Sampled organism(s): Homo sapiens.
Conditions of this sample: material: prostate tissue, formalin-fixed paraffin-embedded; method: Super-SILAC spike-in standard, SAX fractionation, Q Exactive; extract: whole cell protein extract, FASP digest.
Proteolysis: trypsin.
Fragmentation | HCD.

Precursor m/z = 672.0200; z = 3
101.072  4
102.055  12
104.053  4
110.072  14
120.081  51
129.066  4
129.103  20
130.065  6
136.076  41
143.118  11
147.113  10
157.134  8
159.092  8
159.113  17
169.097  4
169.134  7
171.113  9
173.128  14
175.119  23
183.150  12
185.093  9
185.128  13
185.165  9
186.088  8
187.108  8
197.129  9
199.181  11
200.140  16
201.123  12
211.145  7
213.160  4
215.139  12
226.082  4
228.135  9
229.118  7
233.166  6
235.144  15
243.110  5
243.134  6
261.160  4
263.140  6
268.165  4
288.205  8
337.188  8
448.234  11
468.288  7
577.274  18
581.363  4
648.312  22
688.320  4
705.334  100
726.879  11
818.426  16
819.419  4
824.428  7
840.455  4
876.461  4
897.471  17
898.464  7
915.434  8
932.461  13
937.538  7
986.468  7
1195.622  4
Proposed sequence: IGPSILNSDLANLGAEC(cam)LR selected as M+1 - good, 90%
Mods: carbamidomethylation on C17
Calculated mass: 2012.0361 Da
Share of listed intensity explained: 40%
Bond coverage: 13 of 18
Protein match: Ribulose-phosphate 3-epimerase (RPE, Q96AT9)
Measured neutral mass: 2013.038 Da (M+1 peak)
Assignments: 102.055: Imm-E; 143.118: a_2; 171.113: b_2; 175.119: y_1; 268.165: b_3; 288.205: y_2; 337.188: b_4-H2O; 448.234: y_3; 468.288: b_5; 577.274: y_4; 581.363: b_6; 648.312: y_5; 688.320: y_6-NH3; 705.334: y_6; 818.426: y_7; 897.471: b_9; 915.434: y_8-NH3; 932.461: y_8; 986.468: y_9-NH3; 1195.622: b_12